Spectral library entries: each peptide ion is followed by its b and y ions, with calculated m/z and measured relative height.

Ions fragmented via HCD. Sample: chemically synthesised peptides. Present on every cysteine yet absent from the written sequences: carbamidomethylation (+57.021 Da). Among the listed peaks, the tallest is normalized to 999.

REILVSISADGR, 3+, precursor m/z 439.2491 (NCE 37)
175.119=220(y1) 232.140=949(y2) 286.151=90(b2) 347.167=190(y3) 349.713=20(b6++) 399.235=340(b3) 418.204=230(y4) 505.237=999(y5) 512.319=749(b4) 611.388=310(b5)
618.321=150(y6) 698.420=370(b6) 705.353=260(y7) 804.421=20(y8) 811.504=30(b7)

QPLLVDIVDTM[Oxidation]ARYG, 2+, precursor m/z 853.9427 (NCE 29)
339.203=230(b3) 395.204=90(y3) 452.287=120(b4) 466.241=120(y4) 551.355=110(b5) 714.324=270(y6) 789.913=100(y14++) 829.351=390(y7) 928.419=490(y8) 1041.503=330(y9)
1156.530=999(y10) 1255.599=519(y11) 1368.683=120(y12) 1481.767=120(y13)

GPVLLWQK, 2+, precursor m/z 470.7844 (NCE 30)
147.113=130(y1) 155.081=999(b2) 254.150=480(b3) 275.171=250(y2) 367.234=130(b4) 442.274=120(y7++) 461.251=500(y3) 480.318=50(b5) 574.335=529(y4) 666.397=40(b6)
687.419=869(y5) 786.487=440(y6)

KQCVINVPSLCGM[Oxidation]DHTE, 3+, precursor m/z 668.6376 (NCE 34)
148.060=340(y1) 249.108=130(y2) 257.161=50(b2) 315.176=90(b5++) 372.197=120(b6++) 386.167=210(y3) 417.191=120(b3) 421.731=120(b7++) 433.144=130(y7++) 489.686=40(y8++)
501.194=90(y4) 516.260=649(b4) 581.729=779(y10++) 629.344=519(b5) 648.229=50(y5) 650.331=40(b11++) 705.251=430(y6) 743.387=999(b6) 842.455=599(b7) 865.281=430(y7)
978.366=180(y8) 1026.540=70(b9) 1065.398=260(y9) 1162.450=380(y10)

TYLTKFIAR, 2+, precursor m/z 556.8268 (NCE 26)
175.119=100(y1) 246.156=60(y2) 265.118=929(b2) 317.705=40(y5++) 359.240=100(y3) 368.229=90(y6++) 378.202=270(b3) 424.771=999(y7++) 479.250=160(b4) 506.309=899(y4)
607.345=30(b5) 634.404=400(y5) 735.451=859(y6) 754.413=40(b6) 848.535=709(y7) 867.497=30(b7) 938.535=30(b8) 1011.599=20(y8)

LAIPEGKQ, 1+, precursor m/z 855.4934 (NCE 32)
147.076=20(y1) 185.128=40(b2) 275.171=70(y2) 298.213=20(b3) 332.193=160(y3) 461.235=20(y4) 558.288=999(y5) 581.329=20(b6) 671.372=100(y6)

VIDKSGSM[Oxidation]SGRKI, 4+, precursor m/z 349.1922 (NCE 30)
132.102=70(y1) 213.160=50(b2) 260.197=80(y2) 280.679=40(y5++) 344.187=30(b7++) 354.197=120(y6++) 356.194=110(y10+++) 394.536=210(y11+++) 397.713=140(y7++) 416.298=50(y3)
426.224=270(y8++) 432.231=90(y12+++) 469.740=869(y9++) 473.319=280(y4) 533.787=609(y10++) 560.352=709(y5) 591.301=999(y11++) 707.387=100(y6) 794.419=70(y7) 851.440=190(y8)
921.435=30(b9) 938.472=360(y9)

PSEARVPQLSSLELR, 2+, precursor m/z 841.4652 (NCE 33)
175.119=360(y1) 185.092=40(b2) 288.203=759(y2) 314.135=60(b3) 385.172=50(b4) 417.246=10(y3) 433.230=40(b8++) 489.772=30(b9++) 521.798=40(y9++) 533.288=40(b10++)
541.273=210(b5) 576.804=40(b11++) 617.362=30(y5) 633.346=20(b12++) 640.341=140(b6) 649.383=40(y11++) 684.902=999(y12++) 697.867=80(b13++) 704.394=60(y6) 737.394=20(b7)
749.423=30(y13++) 754.409=30(b14++) 792.939=40(y14++) 865.453=60(b8) 945.536=20(y8) 978.537=60(b9) 1042.589=749(y9) 1065.569=40(b10) 1141.658=220(y10) 1152.601=40(b11)
1265.685=40(b12) 1394.727=440(b13) 1507.812=110(b14)